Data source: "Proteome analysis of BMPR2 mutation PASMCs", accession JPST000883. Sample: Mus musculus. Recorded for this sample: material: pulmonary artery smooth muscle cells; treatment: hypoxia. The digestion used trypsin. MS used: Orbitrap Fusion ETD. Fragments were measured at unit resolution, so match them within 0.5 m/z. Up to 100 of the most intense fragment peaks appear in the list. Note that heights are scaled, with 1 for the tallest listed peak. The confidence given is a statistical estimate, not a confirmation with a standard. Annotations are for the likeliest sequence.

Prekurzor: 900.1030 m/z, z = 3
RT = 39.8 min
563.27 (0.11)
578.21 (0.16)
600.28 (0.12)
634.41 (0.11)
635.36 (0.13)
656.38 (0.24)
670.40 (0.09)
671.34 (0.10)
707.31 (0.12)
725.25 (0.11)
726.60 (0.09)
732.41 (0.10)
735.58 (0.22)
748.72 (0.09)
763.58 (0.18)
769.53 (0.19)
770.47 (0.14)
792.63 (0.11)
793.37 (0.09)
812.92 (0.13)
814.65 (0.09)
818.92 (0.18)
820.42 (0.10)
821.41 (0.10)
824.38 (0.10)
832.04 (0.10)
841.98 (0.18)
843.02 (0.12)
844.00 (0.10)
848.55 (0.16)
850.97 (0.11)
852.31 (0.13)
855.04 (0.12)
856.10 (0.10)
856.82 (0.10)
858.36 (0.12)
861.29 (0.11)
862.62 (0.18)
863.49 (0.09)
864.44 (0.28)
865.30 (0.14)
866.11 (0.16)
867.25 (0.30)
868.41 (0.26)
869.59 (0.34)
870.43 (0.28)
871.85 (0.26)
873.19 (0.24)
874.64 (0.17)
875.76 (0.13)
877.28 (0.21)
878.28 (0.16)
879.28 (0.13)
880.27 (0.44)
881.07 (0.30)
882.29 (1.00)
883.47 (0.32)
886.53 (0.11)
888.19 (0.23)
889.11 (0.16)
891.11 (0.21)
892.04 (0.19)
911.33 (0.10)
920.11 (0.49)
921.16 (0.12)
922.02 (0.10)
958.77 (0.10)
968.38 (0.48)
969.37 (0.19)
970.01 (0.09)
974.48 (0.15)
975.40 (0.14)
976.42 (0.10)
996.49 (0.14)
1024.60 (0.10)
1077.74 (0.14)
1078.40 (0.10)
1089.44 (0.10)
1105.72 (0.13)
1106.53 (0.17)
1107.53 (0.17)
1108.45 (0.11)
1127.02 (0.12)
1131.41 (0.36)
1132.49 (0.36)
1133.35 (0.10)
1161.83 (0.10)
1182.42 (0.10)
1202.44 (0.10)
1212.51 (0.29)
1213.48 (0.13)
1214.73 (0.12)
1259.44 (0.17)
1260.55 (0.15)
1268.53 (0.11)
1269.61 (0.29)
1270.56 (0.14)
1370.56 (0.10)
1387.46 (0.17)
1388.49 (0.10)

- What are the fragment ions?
  y5 578.21
y6 +E 707.31
y7 +C(+57.02) 867.25
y8 +T 968.38
y9 +Y 1131.41
y10 +A 1202.44
y11 +G 1259.44
y12 +Q 1387.46
b12++ 656.38
b16++ 866.11
b9 or b18++ 996.49
y8 isotope 969.37
y11 isotope 1260.55
y12 isotope 1388.49

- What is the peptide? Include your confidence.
  GTLIIRDVKEADQGAYTC(+57.02)EAMNSR
Match confidence: 0.99